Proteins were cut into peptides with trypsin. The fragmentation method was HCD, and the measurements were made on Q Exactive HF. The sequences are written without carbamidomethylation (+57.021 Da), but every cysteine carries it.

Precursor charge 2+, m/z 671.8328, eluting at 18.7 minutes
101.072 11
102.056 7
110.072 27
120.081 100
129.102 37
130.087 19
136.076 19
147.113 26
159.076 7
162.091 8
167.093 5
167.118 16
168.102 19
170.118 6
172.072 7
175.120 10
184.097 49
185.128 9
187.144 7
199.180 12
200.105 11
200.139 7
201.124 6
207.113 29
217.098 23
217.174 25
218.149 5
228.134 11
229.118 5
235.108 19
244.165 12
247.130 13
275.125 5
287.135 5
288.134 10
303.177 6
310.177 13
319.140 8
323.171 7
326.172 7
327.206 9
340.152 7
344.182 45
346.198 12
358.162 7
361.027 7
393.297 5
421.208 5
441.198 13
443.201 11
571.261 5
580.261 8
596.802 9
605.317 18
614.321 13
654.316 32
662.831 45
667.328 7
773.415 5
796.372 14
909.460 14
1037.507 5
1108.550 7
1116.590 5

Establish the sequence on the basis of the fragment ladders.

The precursor is at m/z 671.8328, its charge is 2+, and its neutral mass is 1341.651 Da.

y-ion series, C-terminus onward, starting at 19.018 (water plus a proton):
y1 147.113: +128.095 = K
y2 310.177: +163.064 = Y
y(n) 667.328: +357.151 = an open gap
y(n) 796.372: +129.044 = E
y(n) 909.460: +113.088 = L/I
y(n) 1037.507: +128.047 = Q
y(n) 1108.550: +71.043 = A
The whole peptide (MH+) lies 234.11 above the last y ion, matching possibly A + Y, or F + S, or H + P

These singly charged ions give only part of the sequence: {234.11}AQLE{357.151}YK. L is written for L/I.

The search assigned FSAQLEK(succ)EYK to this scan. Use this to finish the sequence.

234.11 = FS (calculated 234.100)
357.151 = K(succ)E (calculated 357.154)
Calculated mass 1341.645 Da; observed 1341.651 Da.

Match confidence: near certain
Assigned peaks: 147.113: y1+, 310.177: y2+, 667.328: y4+, 796.372: y5+, 909.460: y6+, 1037.507: y7+, 1108.550: y8+, 235.108: b2+, 129.102: y1-H2O+, 130.087: y1-NH3+, 421.208: y3-H2O+, 217.098: b2-H2O+, 288.134: b3-H2O+, 207.113: a2+, 662.831: parent-H2O++, 287.135: internal-SAQ, 101.072: immonium Q, 102.056: immonium E, 120.081: immonium F, 136.076: immonium Y